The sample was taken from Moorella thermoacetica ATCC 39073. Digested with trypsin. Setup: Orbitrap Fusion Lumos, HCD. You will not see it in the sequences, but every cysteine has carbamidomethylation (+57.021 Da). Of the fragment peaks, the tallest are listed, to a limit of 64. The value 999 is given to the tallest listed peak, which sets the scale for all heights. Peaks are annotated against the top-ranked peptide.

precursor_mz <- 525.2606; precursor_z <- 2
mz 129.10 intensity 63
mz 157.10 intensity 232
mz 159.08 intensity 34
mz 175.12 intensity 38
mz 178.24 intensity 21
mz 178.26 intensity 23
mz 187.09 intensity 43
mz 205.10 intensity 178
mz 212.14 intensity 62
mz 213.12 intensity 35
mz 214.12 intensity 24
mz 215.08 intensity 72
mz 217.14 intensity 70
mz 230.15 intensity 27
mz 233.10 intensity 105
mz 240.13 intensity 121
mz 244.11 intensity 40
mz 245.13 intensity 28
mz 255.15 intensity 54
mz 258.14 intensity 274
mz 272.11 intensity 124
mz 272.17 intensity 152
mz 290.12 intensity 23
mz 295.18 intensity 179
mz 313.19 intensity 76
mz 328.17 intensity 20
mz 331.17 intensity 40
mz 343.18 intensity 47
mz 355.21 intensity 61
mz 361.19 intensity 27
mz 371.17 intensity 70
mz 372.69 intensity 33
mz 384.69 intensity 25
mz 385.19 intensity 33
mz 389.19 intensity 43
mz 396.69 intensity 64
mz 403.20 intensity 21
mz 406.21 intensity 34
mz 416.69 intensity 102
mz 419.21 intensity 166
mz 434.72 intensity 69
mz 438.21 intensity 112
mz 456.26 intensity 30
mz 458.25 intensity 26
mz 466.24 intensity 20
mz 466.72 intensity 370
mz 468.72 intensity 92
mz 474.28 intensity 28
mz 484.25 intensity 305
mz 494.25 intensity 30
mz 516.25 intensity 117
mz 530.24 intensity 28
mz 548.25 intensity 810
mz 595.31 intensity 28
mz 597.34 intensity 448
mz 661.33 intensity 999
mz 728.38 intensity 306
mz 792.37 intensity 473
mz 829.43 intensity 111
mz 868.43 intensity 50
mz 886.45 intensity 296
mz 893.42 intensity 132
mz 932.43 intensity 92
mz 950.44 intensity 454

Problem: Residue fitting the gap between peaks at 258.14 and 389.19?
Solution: Gap: 131.05 | Match: methionine (M) | Residue mass: 131.04

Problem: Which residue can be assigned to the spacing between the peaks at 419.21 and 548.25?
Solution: Measured gap 129.04 versus residue mass 129.04: a match to glutamate (E).

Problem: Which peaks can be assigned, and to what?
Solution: y1 = 175.12, y2 = 272.17, y3 = 419.21, y4 = 548.25, y5 = 661.33, y5++ = 331.17, y6 = 792.37, y6++ = 396.69, y7 = 893.42, y8 = 950.44, b2 = 157.10, b3 = 258.14, b4 = 389.19, y2-NH3 = 255.15, y3-CH4SO = 355.21, y4-CH4SO = 484.25, y4-H2O = 530.24, y5-CH4SO = 597.34, y6-CH4SO = 728.38, y7-CH4SO = 829.43, y7-H2O++ = 438.21, y8-CH4SO = 886.45, y8-H2O = 932.43, y8-H2O++ = 466.72, b3-H2O = 240.13, b4-H2O = 371.17, a2 = 129.10, a3 = 230.15, a4 = 361.19, p-H2O++ = 516.25, int. GT = 159.08, int. TM-CO = 205.10, int. TM-H2O = 215.08, int. MI-CO = 217.14, int. TM = 233.10, int. MI = 245.13, int. GTM-H2O = 272.11, int. GTM = 290.12, int. GTMI = 403.20

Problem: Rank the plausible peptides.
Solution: VGTMIEM[Oxidation]PR (0.99)